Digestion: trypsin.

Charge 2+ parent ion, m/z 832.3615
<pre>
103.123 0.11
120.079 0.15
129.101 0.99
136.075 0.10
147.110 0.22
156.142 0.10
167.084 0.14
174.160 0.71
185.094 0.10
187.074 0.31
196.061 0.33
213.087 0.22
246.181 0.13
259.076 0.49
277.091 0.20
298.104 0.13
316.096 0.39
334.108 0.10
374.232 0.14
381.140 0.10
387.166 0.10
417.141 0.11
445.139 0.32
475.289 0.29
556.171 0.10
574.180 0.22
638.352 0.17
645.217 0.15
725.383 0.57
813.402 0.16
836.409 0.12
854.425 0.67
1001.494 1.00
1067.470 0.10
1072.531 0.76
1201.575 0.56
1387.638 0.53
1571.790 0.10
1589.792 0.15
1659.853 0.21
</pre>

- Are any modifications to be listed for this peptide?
  Yes, record oxidation on M2.

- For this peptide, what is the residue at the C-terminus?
  That is lysine (K).

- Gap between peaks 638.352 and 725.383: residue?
  They sit 87.031 apart, and that matches serine (S) (residue mass 87.032).

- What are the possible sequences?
  EM[Oxidation]GEEAFESYTQVK
Reliability: 99%

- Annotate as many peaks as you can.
  1001.494 → y8
129.101 → y1-H2O
1072.531 → y9
854.425 → y7
725.383 → y6
1201.575 → y10
1387.638 → y12
259.076 → b2-H2O
316.096 → b3-H2O
445.139 → b4-H2O
475.289 → y4
213.087 → b2-CH4SO
574.180 → b5-H2O
638.352 → y5
645.217 → b6-H2O
120.079 → Imm-F
246.181 → y2
836.409 → y7-H2O
136.075 → Imm-Y
334.108 → b3

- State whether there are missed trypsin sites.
  Missed sites: 0.

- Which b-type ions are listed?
  b3.